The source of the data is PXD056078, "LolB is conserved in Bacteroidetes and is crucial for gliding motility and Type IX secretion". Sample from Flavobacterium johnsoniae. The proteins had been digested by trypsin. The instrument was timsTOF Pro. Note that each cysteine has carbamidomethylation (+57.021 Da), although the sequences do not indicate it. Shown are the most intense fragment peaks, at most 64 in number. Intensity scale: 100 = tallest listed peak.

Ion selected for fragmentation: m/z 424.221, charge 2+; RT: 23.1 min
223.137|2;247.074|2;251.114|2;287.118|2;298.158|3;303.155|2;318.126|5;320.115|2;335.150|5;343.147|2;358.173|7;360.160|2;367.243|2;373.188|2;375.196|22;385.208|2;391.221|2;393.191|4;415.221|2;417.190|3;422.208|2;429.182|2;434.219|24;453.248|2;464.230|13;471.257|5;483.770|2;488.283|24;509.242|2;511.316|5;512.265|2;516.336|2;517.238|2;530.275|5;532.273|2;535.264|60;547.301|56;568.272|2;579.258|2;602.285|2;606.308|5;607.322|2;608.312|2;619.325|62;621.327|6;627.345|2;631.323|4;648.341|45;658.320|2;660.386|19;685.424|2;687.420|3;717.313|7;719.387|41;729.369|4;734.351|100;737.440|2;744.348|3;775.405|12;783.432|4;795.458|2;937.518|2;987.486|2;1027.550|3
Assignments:
* 375.196 = y3 +AER
* 488.283 = y4 +I
* 619.325 = y5 +M
* 734.351 = y6 +D
* 360.160 = b3 +IDM
* 358.173 = y3-NH3
* 471.257 = y4-NH3
* 415.221 = prec-H2O++
Proposed peptides:
  IDMIAER, 0.98
Modifications: none; Chemical formula: C35H62N10O12S; Intensity explained: 36%; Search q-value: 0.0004; Precursor neutral mass: 846.427 Da; Order not shown by the fragments: A5-R7